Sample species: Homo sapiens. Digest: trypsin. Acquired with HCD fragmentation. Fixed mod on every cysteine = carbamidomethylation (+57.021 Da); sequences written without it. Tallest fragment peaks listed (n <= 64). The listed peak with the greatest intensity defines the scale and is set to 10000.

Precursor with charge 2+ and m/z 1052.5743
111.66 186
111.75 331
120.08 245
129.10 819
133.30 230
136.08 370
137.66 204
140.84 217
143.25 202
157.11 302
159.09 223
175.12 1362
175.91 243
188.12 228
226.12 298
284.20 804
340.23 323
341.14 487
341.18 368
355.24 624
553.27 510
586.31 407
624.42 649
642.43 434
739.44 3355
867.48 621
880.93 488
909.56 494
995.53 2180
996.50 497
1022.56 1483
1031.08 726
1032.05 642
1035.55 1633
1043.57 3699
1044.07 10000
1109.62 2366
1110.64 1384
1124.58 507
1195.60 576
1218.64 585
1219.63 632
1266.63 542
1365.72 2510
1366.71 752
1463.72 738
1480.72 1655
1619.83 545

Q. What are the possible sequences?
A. GILALRDVAAEAGVSKYTGGR
Conf.: very strong, 99%

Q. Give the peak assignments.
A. 136.08 is imm(Y), 157.11 is y1-H2O, 175.12 is y1, 284.20 is b3, 355.24 is b4, 553.27 is y5, 624.42 is b6, 739.44 is b7, 867.48 is y8, 909.56 is b9, 995.53 is y10, 1043.57 is parent-H2O(2+), 1044.07 is parent-NH3(2+), 1109.62 is b11, 1124.58 is y11, 1195.60 is y12, 1266.63 is y13, 1365.72 is y14, 1463.72 is y15-NH3, 1480.72 is y15, 1619.83 is y16-NH3

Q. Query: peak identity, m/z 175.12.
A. The peak at m/z 175.12 is the ion y1, which here means the last residue (R), charge 1+.

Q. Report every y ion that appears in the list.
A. y1, y5, y8, y10, y11, y12, y13, y14 and y15.

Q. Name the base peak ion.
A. That peak, m/z 1044.07, is parent-NH3(2+): the whole peptide after loss of ammonia.

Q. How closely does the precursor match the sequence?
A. The calculated m/z equals 1052.5791; accordingly, the error equals -4.6 ppm.